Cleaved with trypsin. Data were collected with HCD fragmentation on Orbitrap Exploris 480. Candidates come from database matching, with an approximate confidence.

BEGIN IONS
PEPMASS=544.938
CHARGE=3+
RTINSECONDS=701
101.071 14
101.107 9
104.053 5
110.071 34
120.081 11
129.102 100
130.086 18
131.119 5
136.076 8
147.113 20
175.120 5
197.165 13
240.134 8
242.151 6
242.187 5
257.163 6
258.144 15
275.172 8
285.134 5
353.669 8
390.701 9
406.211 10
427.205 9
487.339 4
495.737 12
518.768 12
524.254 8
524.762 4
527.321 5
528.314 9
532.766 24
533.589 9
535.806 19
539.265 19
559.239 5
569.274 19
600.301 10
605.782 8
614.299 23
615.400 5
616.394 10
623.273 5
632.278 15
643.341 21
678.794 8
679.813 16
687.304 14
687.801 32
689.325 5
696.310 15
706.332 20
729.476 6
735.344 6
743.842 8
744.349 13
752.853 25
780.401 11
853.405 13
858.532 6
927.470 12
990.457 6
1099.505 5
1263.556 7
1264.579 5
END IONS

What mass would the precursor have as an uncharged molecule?
By the relation M = (m/z − 1.00728) × 3, M is 1631.792 Da.

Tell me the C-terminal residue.
Lysine, written K.

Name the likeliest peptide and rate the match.
KLQSADHFHYMQK [near certain, 99%]

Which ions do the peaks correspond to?
mz,ion
101.07,imm. Q
101.11,a1
104.05,imm. M
110.07,imm. H
120.08,imm. F
129.10,y1-H2O
130.09,y1-NH3
136.08,imm. Y
147.11,y1
242.15,int. LQ
242.19,b2
257.16,y2-H2O
258.14,y2-NH3
275.17,y2
285.13,int. HF
353.67,y5²⁺
390.70,b7²⁺
406.21,y3
427.21,y6²⁺
495.74,y7²⁺
524.25,b9-NH3²⁺
528.31,b5
532.77,b9²⁺
539.27,prec-NH3³⁺
569.27,y4
605.78,b10-NH3²⁺
614.30,b10²⁺
623.27,y10-H2O²⁺
632.28,y10²⁺
643.34,b6
679.81,b11²⁺
687.30,y11-H2O²⁺
687.80,y11-NH3²⁺
696.31,y11²⁺
706.33,y5
735.34,b12-NH3²⁺
743.84,b12²⁺
744.35,y12-NH3²⁺
752.85,y12²⁺
780.40,b7
853.41,y6
927.47,b8
990.46,y7
1263.56,y10

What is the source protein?
Glycoside hydrolase family 57 (Amuc_1868, B2UN71), residues 339 to 351.

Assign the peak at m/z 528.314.
For m/z 528.314, the assignment is b5: the first 5 residues (KLQSA), charge 1+.

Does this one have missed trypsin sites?
Cleavage did not occur after K1; the total is 1.